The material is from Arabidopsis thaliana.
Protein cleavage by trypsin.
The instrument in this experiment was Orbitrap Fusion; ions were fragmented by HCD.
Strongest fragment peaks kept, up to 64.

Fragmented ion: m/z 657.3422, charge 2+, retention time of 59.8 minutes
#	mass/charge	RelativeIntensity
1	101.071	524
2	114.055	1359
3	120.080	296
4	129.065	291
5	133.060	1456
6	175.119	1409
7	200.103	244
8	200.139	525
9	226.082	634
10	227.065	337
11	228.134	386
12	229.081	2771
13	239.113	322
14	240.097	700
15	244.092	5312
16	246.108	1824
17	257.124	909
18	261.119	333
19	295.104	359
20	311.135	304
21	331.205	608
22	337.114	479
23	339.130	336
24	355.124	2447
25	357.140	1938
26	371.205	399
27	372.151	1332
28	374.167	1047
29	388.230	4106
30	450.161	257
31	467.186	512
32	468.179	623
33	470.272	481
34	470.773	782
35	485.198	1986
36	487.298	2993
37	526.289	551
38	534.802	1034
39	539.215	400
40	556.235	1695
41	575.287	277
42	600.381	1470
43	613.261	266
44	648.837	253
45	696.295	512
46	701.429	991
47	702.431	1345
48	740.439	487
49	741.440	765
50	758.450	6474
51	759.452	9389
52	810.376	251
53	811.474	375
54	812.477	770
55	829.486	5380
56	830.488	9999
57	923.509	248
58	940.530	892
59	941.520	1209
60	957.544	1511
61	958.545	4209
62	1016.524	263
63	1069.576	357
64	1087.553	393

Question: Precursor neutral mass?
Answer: Computed: 1312.670 Da. Method: (m/z − 1.00728) × 2.

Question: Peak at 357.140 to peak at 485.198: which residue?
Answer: The gap is 128.058, which matches glutamine (Q), residue mass 128.059.

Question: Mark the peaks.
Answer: 175.119 = y1 +R, 331.205 = y3 +GV, 388.230 = y4 +G, 487.298 = y5 +V, 600.381 = y6 +I, 701.429 = y7 +T, 758.450 = y8 +G, 829.486 = y9 +A, 957.544 = y10 +Q, 114.055 = b1 +[Acetyl]-A, 229.081 = b2 +D, 357.140 = b3 +Q, 485.198 = b4 +Q, 556.235 = b5 +A, 613.261 = b6 +G, 371.205 = y4-NH3, 470.272 = y5-NH3, 740.439 = y8-H2O, 811.474 = y9-H2O, 339.130 = b3-H2O, 467.186 = b4-H2O, 696.295 = b7-H2O, 129.065 = AG internal, 200.103 = QA internal, 244.092 = DQ internal, 257.124 = QQ internal, 372.151 = DQQ internal, 101.071 = Imm-Q

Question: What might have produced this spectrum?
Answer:
* [Acetyl]-ADQQAGTIVGGVR	near certain, 99%

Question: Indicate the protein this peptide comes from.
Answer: Cysteine proteinase inhibitor 1 (CYS1, Q945Q1), residues 2 to 14.

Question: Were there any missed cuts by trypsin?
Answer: No missed cleavages.

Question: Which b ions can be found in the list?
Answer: b1, b2, b3, b4, b5 and b6.